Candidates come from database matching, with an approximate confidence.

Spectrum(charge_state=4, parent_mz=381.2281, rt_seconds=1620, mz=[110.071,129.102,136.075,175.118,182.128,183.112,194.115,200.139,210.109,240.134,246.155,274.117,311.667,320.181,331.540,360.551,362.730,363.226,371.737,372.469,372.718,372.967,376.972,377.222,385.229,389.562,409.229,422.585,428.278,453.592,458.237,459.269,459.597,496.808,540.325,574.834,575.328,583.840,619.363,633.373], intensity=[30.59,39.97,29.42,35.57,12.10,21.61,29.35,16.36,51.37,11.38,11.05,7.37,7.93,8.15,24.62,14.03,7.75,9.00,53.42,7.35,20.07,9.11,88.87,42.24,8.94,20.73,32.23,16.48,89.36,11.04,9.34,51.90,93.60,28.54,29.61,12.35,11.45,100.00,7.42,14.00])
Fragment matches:
* 110.071 = H immonium
* 175.118 = y1
* 240.134 = b2-NH3
* 331.540 = y8 3+
* 360.551 = y9 3+
* 363.226 = y6-NH3 2+
* 371.737 = y6 2+
* 376.972 = precursor-NH3 4+
* 377.222 = precursor-NH3 4+ isotope
* 385.229 = y3-NH3
* 389.562 = y10 3+
* 422.585 = y11 3+
* 428.278 = y7 2+
* 496.808 = y8 2+
* 540.325 = y9 2+
* 574.834 = y10-H2O 2+
* 575.328 = y10-NH3 2+
* 583.840 = y10 2+
* 633.373 = y11 2+
Ranking:
1. KQVSSHIQVLARR, very high
Precursor mass error: -4.4 ppm; Intensity explained: 57%; Bonds covered: 7 of 12; Stretches of unproven order: K1-Q2, Q8-R12

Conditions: Sample from Homo sapiens. Digested with trypsin. The data were collected using HCD fragmentation.